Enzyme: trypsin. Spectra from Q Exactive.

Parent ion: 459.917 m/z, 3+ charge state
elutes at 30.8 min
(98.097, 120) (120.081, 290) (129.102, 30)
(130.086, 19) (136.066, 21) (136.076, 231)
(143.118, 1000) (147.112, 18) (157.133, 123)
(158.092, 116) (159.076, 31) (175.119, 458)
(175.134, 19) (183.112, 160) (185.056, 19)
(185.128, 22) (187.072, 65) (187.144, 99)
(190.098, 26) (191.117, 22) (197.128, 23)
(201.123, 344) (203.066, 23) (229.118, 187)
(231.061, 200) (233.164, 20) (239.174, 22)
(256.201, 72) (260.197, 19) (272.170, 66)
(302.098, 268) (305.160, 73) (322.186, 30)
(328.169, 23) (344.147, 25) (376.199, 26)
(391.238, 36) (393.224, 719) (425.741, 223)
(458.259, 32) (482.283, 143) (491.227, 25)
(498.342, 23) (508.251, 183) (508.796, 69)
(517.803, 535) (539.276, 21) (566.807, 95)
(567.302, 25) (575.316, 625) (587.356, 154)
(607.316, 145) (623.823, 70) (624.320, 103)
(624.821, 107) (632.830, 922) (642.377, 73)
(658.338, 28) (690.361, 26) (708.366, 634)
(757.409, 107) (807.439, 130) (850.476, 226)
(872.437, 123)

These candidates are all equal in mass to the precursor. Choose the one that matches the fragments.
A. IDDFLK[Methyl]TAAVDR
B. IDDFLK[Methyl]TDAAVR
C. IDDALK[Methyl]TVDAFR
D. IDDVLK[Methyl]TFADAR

Candidate C: IDDALK[Methyl]TVDAFR.

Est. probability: 90%
Fragment assignments:
120.081,F immonium
157.133,int. AL-CO
158.092,y1-NH3
159.076,int. DA-CO
175.119,y1
185.128,int. AL
187.072,int. DA
201.123,a2
203.066,int. DD-CO
229.118,b2
231.061,int. DD
256.201,int. LK[Methyl]
302.098,int. DDA
305.160,y2-NH3
322.186,y2
344.147,b3
376.199,y3-NH3
393.224,y3
425.741,y7++
458.259,int. K[Methyl]TVD
482.283,y8++
491.227,y4-NH3
508.251,y4
508.796,y9-H2O++
517.803,y9++
566.807,y10-NH3++
575.316,y10++
607.316,y5
623.823,y11-H2O++
624.320,y11-NH3++
624.821,y11-NH3++ isotope
632.830,y11++
690.361,y6-H2O
708.366,y6
850.476,y7